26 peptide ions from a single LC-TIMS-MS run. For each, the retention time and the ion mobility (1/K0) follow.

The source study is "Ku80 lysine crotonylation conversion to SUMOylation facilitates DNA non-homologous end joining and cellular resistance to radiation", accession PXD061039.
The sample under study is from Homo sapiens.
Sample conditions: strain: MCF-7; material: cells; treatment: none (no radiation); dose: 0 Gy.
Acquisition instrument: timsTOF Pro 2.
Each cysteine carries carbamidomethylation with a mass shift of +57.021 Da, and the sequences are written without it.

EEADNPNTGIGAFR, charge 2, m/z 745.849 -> 1/K0 1.006, RT 23.9 min
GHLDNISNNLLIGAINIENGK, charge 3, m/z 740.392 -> 1/K0 0.904, RT 63.4 min
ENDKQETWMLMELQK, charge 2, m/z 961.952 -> 1/K0 1.150, RT 48.3 min
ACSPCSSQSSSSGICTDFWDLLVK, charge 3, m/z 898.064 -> 1/K0 1.077, RT 80.7 min
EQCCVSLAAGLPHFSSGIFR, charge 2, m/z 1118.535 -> 1/K0 1.275, RT 64.5 min
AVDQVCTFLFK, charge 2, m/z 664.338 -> 1/K0 0.966, RT 53.2 min
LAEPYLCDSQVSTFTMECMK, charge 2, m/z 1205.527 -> 1/K0 1.305, RT 61.3 min
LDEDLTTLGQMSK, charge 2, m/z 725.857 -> 1/K0 1.020, RT 40.3 min
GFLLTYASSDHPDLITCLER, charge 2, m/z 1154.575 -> 1/K0 1.322, RT 67.7 min
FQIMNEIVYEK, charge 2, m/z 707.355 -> 1/K0 1.019, RT 50.3 min
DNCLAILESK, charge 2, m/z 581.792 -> 1/K0 0.909, RT 37.0 min
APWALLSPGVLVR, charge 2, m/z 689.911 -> 1/K0 1.001, RT 73.9 min
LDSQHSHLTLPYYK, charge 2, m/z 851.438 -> 1/K0 1.118, RT 24.2 min
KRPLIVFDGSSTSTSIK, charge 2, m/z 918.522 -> 1/K0 1.150, RT 24.6 min
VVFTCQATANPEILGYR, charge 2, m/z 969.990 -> 1/K0 1.160, RT 49.8 min
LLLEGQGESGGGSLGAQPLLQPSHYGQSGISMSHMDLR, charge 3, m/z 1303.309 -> 1/K0 1.176, RT 61.1 min
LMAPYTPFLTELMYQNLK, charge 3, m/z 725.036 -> 1/K0 0.903, RT 85.0 min
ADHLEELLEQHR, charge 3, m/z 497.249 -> 1/K0 0.806, RT 25.0 min
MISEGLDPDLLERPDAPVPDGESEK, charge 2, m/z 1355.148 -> 1/K0 1.341, RT 54.5 min
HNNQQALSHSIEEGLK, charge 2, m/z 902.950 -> 1/K0 1.154, RT 12.6 min
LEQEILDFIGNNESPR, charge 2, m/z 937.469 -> 1/K0 1.143, RT 63.7 min
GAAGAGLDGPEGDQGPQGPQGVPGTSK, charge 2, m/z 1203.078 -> 1/K0 1.234, RT 25.1 min
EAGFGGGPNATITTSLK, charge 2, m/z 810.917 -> 1/K0 1.071, RT 35.6 min
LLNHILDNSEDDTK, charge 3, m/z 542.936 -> 1/K0 0.806, RT 24.5 min
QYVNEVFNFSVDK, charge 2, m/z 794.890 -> 1/K0 1.043, RT 53.8 min
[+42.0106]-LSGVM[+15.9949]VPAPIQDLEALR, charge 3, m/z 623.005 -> 1/K0 0.839, RT 60.7 min